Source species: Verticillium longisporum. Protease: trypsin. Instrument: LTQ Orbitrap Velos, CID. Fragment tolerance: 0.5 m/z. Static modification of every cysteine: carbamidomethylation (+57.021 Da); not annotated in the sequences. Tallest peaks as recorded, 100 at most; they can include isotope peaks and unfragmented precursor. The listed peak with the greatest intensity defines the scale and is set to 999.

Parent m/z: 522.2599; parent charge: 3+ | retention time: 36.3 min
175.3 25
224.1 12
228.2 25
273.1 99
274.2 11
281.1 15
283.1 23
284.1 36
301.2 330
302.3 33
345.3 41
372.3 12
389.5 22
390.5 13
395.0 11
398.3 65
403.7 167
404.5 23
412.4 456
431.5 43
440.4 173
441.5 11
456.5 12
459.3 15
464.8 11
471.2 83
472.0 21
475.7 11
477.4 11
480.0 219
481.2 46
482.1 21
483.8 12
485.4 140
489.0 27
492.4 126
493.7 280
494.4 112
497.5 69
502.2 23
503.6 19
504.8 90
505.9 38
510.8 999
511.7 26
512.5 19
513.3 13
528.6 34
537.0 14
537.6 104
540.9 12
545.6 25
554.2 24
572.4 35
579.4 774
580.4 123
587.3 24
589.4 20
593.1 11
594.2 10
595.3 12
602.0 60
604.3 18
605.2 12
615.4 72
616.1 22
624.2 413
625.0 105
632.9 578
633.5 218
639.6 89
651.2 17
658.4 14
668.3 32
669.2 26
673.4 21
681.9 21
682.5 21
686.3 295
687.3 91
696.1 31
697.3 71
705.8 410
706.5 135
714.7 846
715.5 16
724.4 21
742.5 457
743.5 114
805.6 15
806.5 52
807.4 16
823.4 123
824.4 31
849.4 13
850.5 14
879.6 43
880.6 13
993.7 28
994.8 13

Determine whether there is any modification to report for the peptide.
No, none to report.

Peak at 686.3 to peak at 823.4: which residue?
For a gap of 137.1, the match is histidine (H), with residue mass 137.1.

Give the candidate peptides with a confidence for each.
HYGTINHYSFGIR (prob. 0.99)

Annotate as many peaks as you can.
y1 at 175.3, a2 at 273.1, b2-18 at 283.1, b2 at 301.2, y3 at 345.3, b7(2+) at 412.4, y7(2+) at 440.4, y4 at 492.4, b8(2+) at 493.7, y8(2+) at 497.5, b9(2+) at 537.6, b5 at 572.4, y5 at 579.4, y5+i at 580.4, y11(2+) at 632.9, b11(2+) at 639.6, b6 at 686.3, b6+i at 687.3, y12(2+) at 714.7, y6-18 at 724.4, y6 at 742.5, y6+i at 743.5, b7 at 823.4, b7+i at 824.4, y7 at 879.6, y7+i at 880.6

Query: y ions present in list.
y1, y3, y4, y5, y6, y7, y8, y11 and y12.